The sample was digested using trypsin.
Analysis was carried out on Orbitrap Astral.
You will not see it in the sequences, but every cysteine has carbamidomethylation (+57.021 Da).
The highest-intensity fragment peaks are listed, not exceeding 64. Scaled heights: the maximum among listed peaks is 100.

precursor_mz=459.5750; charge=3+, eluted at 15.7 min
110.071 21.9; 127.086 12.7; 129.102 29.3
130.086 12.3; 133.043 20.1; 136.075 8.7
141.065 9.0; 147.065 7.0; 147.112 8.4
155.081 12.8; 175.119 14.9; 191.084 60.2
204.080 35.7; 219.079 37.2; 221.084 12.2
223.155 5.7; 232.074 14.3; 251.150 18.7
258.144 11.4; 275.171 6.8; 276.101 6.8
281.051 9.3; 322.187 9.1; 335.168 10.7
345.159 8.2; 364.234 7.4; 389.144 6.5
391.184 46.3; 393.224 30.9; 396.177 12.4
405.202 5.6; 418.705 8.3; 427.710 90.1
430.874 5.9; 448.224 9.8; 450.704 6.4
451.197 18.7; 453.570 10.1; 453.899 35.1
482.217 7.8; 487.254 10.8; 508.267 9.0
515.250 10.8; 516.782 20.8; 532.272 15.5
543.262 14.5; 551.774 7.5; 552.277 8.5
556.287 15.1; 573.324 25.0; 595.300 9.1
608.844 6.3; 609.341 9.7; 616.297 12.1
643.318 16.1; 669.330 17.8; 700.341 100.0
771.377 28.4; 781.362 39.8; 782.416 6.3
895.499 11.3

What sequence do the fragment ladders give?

The precursor, m/z 459.5750 with charge state 3+, has neutral mass 1375.703 Da.

Series: y; read from: C-terminus; start: water plus a proton (19.018):
y1 147.112: +128.094 = K
y2 275.171: +128.059 = Q
y4 532.272: +257.101 = possibly A + W, or C(+57.02) + P, or E + Q
y5 669.330: +137.058 = H
y6 782.416: +113.086 = L/I
y7 895.499: +113.083 = L/I
The last y ion falls 481.21 short of MH+, which corresponds to an unread stretch

b series, reading in from the N-terminus, initial value a proton (1.007):
b2 232.074: +231.067 = possibly A + C(+57.02)
b3 345.159: +113.085 = L/I
b4 482.217: +137.058 = H
b5 595.300: +113.083 = L/I

Putting the steps together: [231.067]LHLLH[257.101]QK. This is not a full sequence. Each L may be isoleucine.

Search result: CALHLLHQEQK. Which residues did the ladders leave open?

The gap of 231.067 is C(cam)A, calculated 231.068.
The gap of 257.101 is QE, calculated 257.101.
The whole peptide comes to 1375.703 Da, against 1375.703 measured.

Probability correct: 99%
What each peak is:
Imm-H 110.07
y_1-H2O 129.10
y_1-NH3 130.09
a_1 133.04
y_1 147.11
a_2 204.08
b_2 232.07
y_2-NH3 258.14
y_2 275.17
y_5^2 335.17
b_3 345.16
int LHL 364.23
precursor-H2O^3 453.57
precursor-NH3^3 453.90
b_4 482.22
b_8^2 487.25
y_8-NH3^2 508.27
y_4-NH3 515.25
y_8^2 516.78
y_4 532.27
b_9-NH3^2 543.26
b_9^2 551.77
b_9^2 M+1 552.28
y_9^2 573.32
b_5 595.30
y_10^2 608.84
y_5 669.33
y_6 782.42
y_7 895.50
Probably mixed in: M(ox)AGSYAFR [z=2] - y_1 175.12, b_2 219.08, b_3 276.10, y_2 322.19, y_3 393.22, y_4 556.29, y_5 643.32, y_6 700.34, y_7 771.38